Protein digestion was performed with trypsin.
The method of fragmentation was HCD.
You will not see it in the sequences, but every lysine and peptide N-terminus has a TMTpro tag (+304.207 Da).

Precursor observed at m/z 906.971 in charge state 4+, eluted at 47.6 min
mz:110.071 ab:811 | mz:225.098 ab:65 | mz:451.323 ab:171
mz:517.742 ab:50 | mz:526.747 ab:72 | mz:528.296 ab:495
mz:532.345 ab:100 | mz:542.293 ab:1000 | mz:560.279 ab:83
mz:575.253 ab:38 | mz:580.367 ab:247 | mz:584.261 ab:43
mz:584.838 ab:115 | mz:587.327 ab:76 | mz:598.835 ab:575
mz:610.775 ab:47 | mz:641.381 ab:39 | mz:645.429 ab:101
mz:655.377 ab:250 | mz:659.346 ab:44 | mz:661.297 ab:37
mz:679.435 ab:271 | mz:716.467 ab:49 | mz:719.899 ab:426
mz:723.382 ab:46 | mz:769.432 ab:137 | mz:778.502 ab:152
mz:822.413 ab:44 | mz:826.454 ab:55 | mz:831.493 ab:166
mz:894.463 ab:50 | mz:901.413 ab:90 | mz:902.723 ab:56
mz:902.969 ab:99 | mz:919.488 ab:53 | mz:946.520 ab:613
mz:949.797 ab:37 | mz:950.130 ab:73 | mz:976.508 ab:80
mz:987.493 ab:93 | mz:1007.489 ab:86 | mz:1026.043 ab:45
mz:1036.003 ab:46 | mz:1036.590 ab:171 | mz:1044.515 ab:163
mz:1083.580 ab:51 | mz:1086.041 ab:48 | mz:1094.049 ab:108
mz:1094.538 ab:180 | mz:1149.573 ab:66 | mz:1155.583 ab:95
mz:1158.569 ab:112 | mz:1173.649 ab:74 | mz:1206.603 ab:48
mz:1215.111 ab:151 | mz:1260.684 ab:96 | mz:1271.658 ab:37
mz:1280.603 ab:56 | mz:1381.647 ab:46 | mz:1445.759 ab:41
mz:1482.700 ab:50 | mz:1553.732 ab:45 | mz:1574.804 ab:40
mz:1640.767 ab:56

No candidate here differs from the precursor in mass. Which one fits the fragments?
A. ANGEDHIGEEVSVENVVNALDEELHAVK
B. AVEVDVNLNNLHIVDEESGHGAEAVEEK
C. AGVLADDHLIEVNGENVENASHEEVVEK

AGVLADDHLIEVNGENVENASHEEVVEK, candidate C. The counts of b and y ions that match are 1 for A, 2 for B and 34 for C.

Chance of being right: 0.99
Ion assignments:
451.323: y1 +K
580.367: y2 +E
679.435: y3 +V
778.502: y4 +V
1036.590: y6 +EE
1173.649: y7 +H
587.327: y7++
1260.684: y8 +S
1445.759: y10 +NA
723.382: y10++
1574.804: y11 +E
894.463: y13++ +NV
987.493: y15++ +GE
1044.515: y16++ +N
1094.049: y17++ +V
1158.569: y18++ +E
1215.111: y19++ +I
1271.658: y20++ +L
532.345: b3 +AGV
645.429: b4 +L
716.467: b5 +A
831.493: b6 +D
946.520: b7 +D
1083.580: b8 +H
542.293: b8++
598.835: b9++ +L
655.377: b10++ +I
719.899: b11++ +E
769.432: b12++ +V
826.454: b13++ +N
919.488: b15++ +GE
976.508: b16++ +N
1026.043: b17++ +V
949.797: b24+++
1036.003: y16-NH3++
1149.573: y18-H2O++
1206.603: y19-NH3++
902.723: precursor-NH3++++
225.098: SH internal
110.071: imm(H)
902.969: precursor-NH3++++ iso1
950.130: b24+++ iso1